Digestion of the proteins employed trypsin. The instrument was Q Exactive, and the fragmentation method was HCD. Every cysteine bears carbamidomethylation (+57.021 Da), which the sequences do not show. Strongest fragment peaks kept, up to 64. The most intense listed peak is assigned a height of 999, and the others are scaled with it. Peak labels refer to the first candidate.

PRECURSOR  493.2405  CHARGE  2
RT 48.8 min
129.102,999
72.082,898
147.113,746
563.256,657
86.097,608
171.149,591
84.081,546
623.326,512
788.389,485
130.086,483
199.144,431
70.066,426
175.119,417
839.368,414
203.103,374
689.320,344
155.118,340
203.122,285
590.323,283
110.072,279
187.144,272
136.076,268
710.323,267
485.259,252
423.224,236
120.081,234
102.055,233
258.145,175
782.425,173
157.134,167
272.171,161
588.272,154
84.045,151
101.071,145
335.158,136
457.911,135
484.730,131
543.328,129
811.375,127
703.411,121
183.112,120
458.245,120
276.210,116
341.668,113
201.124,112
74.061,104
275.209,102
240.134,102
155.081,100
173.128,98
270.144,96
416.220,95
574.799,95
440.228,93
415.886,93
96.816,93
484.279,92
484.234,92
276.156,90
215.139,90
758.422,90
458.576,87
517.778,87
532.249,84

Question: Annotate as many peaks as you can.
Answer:
| m/z | ion |
|---|---|
| 147.113 | y1 +K |
| 276.156 | y2 +E |
| 423.224 | y3 +F |
| 563.256 | b4 |
| 710.323 | b5 +F |
| 839.368 | b6 +E |
| 129.102 | y1-H2O |
| 130.086 | y1-NH3 |
| 258.145 | y2-H2O |
| 811.375 | a6 |
| 484.234 | p-H2O 2+ |
| 484.730 | p-NH3 2+ |
| 84.045 | imm(E-H2O) |
| 84.081 | imm(K-NH3) |
| 101.071 | imm(Q) |
| 102.055 | imm(E) |
| 120.081 | imm(F) |
| 136.076 | imm(Y) |

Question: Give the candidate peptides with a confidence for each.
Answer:
1. YRQDFEK 95%

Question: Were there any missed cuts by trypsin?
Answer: 1, after R2.

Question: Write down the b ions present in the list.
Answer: b4, b5 and b6.

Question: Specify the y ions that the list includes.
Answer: y1, y2 and y3.